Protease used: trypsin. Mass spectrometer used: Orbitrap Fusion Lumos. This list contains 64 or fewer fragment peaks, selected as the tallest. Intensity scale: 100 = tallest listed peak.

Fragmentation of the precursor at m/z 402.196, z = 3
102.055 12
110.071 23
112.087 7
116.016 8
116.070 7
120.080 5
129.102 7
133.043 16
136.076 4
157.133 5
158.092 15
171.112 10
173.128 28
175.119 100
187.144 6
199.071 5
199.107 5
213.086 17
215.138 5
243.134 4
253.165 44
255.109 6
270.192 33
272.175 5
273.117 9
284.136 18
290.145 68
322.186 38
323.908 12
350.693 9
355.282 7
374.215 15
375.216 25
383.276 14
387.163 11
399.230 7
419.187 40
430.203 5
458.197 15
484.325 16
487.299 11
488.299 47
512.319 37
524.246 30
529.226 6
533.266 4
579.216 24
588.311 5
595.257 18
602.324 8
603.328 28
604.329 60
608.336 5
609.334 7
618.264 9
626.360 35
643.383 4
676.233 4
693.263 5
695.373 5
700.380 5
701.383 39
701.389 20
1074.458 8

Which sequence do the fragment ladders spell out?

The precursor has m/z 402.196 and charge 3+, which gives a neutral mass of 1203.566 Da.

Beginning at water plus a proton (19.018), read the y ions from the C-terminus:
y1 175.119: +156.101 = R
y2 290.145: +115.026 = D
y3 419.187: +129.042 = E
y4 579.216: +160.029 = C(+57.02)
y5 693.263: +114.047 = N
From: last y ion; to: whole peptide (MH+); difference: 511.31 = unidentified residues

b ions in order from the N-terminus, measured from a proton (1.007):
b2 270.192: +269.185 = maybe L/I + R; order not shown
b3 383.276: +113.084 = L/I
b4 512.319: +129.043 = E
b5 626.360: +114.041 = N

What the steps support is [269.185 Da]LENC[Carbamidomethyl]EDR; they leave the rest open. L = Leu or Ile.

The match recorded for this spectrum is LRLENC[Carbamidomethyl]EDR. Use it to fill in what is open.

The gap of 269.185 is LR, calculated 269.185.
The whole peptide comes to 1203.567 Da, against 1203.566 measured.

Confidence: secure, 99%
What each peak is:
102.055  E immonium
112.087  R-17 immonium
133.043  C(cam) immonium
158.092  y1-17
175.119  y1
215.138  int. LE-28
243.134  int. LE
253.165  b2-17
270.192  b2
273.117  y2-17
290.145  y2
355.282  a3
383.276  b3
419.187  y3
484.325  a4
512.319  b4
579.216  y4
609.334  b5-17
626.360  b5
676.233  y5-17
693.263  y5
1074.458  y8-17